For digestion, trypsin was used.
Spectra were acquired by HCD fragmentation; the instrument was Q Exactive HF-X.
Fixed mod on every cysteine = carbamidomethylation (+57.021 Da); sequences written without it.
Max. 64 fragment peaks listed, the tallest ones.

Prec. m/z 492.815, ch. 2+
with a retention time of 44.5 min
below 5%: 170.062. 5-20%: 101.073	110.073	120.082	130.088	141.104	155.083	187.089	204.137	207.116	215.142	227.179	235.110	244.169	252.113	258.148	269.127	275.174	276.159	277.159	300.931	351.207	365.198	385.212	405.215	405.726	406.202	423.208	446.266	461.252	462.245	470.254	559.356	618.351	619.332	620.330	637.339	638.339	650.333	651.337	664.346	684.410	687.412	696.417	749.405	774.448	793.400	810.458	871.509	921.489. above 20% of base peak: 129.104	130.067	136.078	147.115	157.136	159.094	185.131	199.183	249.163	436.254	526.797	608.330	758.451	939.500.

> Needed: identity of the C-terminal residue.
Residue: lysine (K).

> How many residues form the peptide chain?
9 amino acid residues.

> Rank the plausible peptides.
LLAAELVQK [high]

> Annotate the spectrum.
{"y1": 147.115, "y2": 275.174, "y4 2+": 244.169, "y6": 687.412, "y7": 758.451, "b2": 227.179, "y1-H2O": 129.104, "y1-NH3": 130.088, "y2-NH3": 258.148, "a2": 199.183, "immonium Q": 101.073}
Further peaks fit a co-eluting peptide: INHLGDWGTQFGK (3+), giving y2 204.137, y3 351.207, b3 365.198, y6 637.339, b6 650.333